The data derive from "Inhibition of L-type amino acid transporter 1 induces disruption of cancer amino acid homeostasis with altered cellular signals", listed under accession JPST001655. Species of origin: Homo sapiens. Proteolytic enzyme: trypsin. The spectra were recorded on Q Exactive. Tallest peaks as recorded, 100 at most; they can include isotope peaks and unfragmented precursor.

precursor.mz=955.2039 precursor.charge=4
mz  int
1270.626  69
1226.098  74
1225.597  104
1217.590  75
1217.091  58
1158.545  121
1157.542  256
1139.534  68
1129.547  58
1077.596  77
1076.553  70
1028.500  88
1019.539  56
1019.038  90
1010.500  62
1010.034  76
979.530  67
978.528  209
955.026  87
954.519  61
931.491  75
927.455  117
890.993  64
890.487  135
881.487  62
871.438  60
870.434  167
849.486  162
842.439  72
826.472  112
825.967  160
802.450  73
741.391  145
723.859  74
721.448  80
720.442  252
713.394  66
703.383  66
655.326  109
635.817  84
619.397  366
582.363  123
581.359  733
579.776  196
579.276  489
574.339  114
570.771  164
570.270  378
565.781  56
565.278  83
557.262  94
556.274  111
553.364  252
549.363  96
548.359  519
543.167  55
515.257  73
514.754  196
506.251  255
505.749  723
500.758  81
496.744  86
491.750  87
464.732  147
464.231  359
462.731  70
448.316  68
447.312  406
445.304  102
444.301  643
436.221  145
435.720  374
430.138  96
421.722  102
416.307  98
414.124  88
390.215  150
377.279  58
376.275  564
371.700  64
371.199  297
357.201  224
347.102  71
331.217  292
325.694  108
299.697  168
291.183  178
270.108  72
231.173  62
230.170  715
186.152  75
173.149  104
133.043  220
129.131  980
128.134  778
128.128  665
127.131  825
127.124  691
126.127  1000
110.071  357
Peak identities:
mz,ion
376.28,y1 +K[TMT6plex]
447.31,y2 +A
548.36,y3 +T
619.40,y4 +A
720.44,y5 +T
849.49,y6 +E
978.53,y7 +E
1077.60,y8 +V
825.97,y11(2+) +SK[TMT6plex]E
890.49,y12(2+) +E
1019.04,y14(2+) +EQ
1076.55,y15(2+) +D
331.22,b1 +[TMT6plex]-T
444.30,b2 +L
581.36,b3 +H
291.18,b3(2+)
741.39,b4 +C[Carbamidomethyl]
371.20,b4(2+)
870.43,b5 +E
435.72,b5(2+)
927.46,b6 +G
464.23,b6(2+)
1028.50,b7 +T
514.75,b7(2+)
1157.54,b8 +E
579.28,b8(2+)
1270.63,b9 +I
635.82,b9(2+)
881.49,y12-H2O(2+)
1010.03,y14-H2O(2+)
1225.60,y18-H3PO4(2+)
1010.50,b7-H2O
505.75,b7-H2O(2+)
1139.53,b8-H2O
570.27,b8-H2O(2+)
416.31,a2
553.36,a3
713.39,a4
842.44,a5
1129.55,a8
347.10,int. C[Carbamidomethyl]EG
574.34,int. ESK[TMT6plex]
703.38,int. ESK[TMT6plex]E
110.07,imm H
133.04,imm C(cam)
230.17,whole tag
126.13,tag reporter
127.12,tag reporter
127.13,tag reporter
128.13,tag reporter
128.13,tag reporter
129.13,tag reporter
231.17,whole tag+i
371.70,b4(2+)+i
377.28,y1+i
436.22,b5(2+)+i
445.30,b2+i
448.32,y2+i
464.73,b6(2+)+i
506.25,b7-H2O(2+)+i
515.26,b7(2+)+i
549.36,y3+i
570.77,b8-H2O(2+)+i
579.78,b8(2+)+i
582.36,b3+i
721.45,y5+i
826.47,y11(2+)+i
871.44,b5+i
890.99,y12(2+)+i
979.53,y7+i
1019.54,y14(2+)+i
1158.55,b8+i
1226.10,y18-H3PO4(2+)+i
Matches: {"[TMT6plex]-TLHC[Carbamidomethyl]EGTEINS[Phospho]DDEQESK[TMT6plex]EVEETATAK[TMT6plex]": 0.99}
Precursor mass error: +0.2 ppm
Backbone bonds with an ion: 21 of 26
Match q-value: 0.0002
Taxon: Homo sapiens